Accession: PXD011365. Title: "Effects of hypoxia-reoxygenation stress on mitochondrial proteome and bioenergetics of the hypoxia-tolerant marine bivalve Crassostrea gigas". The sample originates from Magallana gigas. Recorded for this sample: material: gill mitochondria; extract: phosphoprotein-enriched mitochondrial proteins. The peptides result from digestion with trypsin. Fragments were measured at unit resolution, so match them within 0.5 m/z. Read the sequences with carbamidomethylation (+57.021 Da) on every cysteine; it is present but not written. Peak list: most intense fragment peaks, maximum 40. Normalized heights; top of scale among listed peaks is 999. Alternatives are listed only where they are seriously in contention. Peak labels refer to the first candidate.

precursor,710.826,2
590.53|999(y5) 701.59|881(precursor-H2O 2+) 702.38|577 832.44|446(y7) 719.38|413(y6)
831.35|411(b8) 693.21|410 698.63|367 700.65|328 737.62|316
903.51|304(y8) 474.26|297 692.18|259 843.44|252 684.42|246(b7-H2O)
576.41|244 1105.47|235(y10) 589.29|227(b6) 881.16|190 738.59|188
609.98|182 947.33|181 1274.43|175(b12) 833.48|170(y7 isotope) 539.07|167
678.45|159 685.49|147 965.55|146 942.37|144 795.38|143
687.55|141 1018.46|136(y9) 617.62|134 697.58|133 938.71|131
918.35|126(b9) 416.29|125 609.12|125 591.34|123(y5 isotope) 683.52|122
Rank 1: DAESDALESQVEK
Confidence: 0.99
Other contenders: none
Modifications: none; Chemical formula: C57H93N15O27; Calculated monoisotopic mass: 1419.6365 Da; Explained intensity: 47%; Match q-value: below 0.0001; Order taken from the database: D1-E3, Q10-E12